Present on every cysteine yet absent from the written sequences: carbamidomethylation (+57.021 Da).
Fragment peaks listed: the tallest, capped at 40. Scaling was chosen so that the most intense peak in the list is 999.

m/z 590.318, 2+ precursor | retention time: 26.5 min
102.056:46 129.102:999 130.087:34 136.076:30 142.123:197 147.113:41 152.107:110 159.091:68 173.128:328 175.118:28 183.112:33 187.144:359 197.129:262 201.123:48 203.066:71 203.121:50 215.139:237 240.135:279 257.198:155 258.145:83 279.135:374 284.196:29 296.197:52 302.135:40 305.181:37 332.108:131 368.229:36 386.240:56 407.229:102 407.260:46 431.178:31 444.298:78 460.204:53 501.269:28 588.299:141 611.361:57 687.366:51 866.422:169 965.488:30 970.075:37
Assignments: y2 = 279.135, y3 = 407.229, y7 = 866.422, y8 = 965.488, b2 = 215.139, b2-H2O = 197.129, b3-H2O = 296.197, a2 = 187.144, int VSD = 302.135, int SDE = 332.108, int EKK-H2O = 368.229, int EKK = 386.240, int VSDE = 431.178, int SDEK = 460.204, int DEKK = 501.269, imm(E) = 102.056, imm(Y) = 136.076
Likeliest peptide: LTVSDEKKPY
Assignment confidence: probable
Elemental formula: C53H86N12O18
Calculated mass: 1178.6183 Da
Matched intensity: 40%
Bonds covered: 4 of 9
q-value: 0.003
Protein match: Large ribosomal subunit protein bL34 (rpmH, A0A0B7GSJ0)
Position in protein: 42-51
Precursor neutral mass: 1178.621 Da
Residues whose order the peaks leave open: L1-T2, S4-K7, P9-Y10

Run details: Conditions of this sample: material: cell pellet. Digestion was done with trypsin. The mass spectrometer used for acquisition was Q Exactive.